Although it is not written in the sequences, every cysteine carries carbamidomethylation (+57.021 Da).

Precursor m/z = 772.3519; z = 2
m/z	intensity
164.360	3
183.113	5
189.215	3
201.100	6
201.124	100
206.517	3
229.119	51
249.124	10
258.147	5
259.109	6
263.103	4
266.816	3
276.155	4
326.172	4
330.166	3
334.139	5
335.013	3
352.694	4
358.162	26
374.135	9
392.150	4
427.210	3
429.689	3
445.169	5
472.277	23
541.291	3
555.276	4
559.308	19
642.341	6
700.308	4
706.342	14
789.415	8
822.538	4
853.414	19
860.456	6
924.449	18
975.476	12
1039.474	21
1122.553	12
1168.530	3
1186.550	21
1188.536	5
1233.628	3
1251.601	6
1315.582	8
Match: DLEFDAFM(ox)SPVEK
Reliability: 0.99
Error: -1.3 ppm
Protein: Cytochrome c oxidase subunit 2 (cox2, A0A1C9ZP12)
Location: 115-127
Neutral mass: 1542.689 Da
What each peak is:
m/z 201.124: a2+
m/z 229.119: b2+
m/z 258.147: y2-H2O+
m/z 263.103: internal FD
m/z 276.155: y2+
m/z 326.172: internal PVE
m/z 330.166: a3+
m/z 334.139: internal FDA
m/z 358.162: b3+
m/z 427.210: y7++
m/z 472.277: y4+
m/z 541.291: y5-H2O+
m/z 559.308: y5+
m/z 642.341: y6-CH4SO+
m/z 706.342: y6+
m/z 789.415: y7-CH4SO+
m/z 853.414: y7+
m/z 860.456: y8-CH4SO+
m/z 924.449: y8+
m/z 975.476: y9-CH4SO+
m/z 1039.474: y9+
m/z 1122.553: y10-CH4SO+
m/z 1168.530: y10-H2O+
m/z 1186.550: y10+
m/z 1315.582: y11+

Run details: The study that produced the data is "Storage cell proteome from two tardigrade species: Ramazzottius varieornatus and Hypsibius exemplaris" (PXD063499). The study's record names Ramazzottius varieornatus and Hypsibius exemplaris. For digestion, trypsin was used. Spectra from Orbitrap Exploris 480, fragmentation method HCD.